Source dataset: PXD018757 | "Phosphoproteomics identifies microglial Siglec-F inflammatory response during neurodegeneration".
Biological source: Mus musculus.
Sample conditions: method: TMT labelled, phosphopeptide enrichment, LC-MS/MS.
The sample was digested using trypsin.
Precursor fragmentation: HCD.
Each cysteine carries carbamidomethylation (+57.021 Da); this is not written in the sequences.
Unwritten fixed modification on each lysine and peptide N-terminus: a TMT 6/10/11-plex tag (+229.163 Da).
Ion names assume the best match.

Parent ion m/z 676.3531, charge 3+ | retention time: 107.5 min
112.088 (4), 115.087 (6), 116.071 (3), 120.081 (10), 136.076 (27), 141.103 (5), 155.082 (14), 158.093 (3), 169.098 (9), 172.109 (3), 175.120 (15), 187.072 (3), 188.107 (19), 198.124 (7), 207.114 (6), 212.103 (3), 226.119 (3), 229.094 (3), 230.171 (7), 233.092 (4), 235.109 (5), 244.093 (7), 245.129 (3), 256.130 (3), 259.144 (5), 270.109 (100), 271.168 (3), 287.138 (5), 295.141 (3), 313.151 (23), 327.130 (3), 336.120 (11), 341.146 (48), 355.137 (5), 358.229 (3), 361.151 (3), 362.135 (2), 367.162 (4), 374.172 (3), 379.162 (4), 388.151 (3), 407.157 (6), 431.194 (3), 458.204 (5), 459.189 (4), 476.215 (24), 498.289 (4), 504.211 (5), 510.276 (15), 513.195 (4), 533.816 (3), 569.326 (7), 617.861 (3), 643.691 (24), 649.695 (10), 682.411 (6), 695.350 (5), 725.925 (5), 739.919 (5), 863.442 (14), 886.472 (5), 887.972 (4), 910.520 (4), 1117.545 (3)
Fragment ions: 112.088 (imm R-NH3); 120.081 (imm F); 158.093 (y1-NH3); 175.120 (y1); 226.119 (y3²⁺); 230.171 (whole tag); 287.138 (y2-NH3); 358.229 (b1); 498.289 (b3-H3PO4); 510.276 (y8²⁺); 533.816 (b8-H3PO4²⁺); 569.326 (b4-H3PO4); 617.861 (b10-H3PO4²⁺); 643.691 (precursor-H3PO4³⁺); 682.411 (b5-H3PO4); 695.350 (y5); 739.919 (b12-H3PO4²⁺); 863.442 (y7); 910.520 (b7-H3PO4); 1117.545 (y9-NH3)
Putative IDs:
- QAS(ph)ALIDRPAPFFER (very strong, 99%)
Molecular formula: C86[13C]4H141N23[15N]O27P
Mass error: +6.6 ppm
Intensity explained: 25%
Backbone bonds with an ion: 6 of 14
Source protein: Band 4.1-like protein 1 (Epb41l1, Q9Z2H5)
Protein positions: 405-419
Stretches of unproven order: A2-D7, P9-A10, P11-F12, F13-E14